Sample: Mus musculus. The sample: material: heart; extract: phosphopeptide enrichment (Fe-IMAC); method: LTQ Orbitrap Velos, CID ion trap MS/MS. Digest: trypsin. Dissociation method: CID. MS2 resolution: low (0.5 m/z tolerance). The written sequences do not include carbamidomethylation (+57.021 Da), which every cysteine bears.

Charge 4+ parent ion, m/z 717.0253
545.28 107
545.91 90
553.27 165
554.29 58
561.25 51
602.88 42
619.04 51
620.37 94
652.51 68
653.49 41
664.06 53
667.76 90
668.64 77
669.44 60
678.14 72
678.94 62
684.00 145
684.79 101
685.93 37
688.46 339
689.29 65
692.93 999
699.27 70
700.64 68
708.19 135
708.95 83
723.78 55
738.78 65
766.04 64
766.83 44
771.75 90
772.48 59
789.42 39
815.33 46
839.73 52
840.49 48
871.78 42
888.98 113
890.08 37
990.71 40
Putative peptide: DHEHKDDEDDS(+79.97)EEDYHHVPSHGR (95%)
Elemental formula: C113H158N37O50P
Monoisotopic mass: 2864.0696 Da
Protein match: Histidine-rich calcium-binding protein (Hrc, Q9WVE4)
Position in protein: 366-388
Residues the ladder does not order: D1-D10, S11-E12, E13-D14, Y15-H16, H17-V18, P19-R23
Ion assignments: 692.93 precursor-H3PO4++++ | 553.27 y5 | 888.98 b14++ | 545.28 y9++ | 667.76 y11++ | 554.29 y5 M+1 | 839.73 b14-H3PO4++ | 815.33 y13++ | 789.42 y7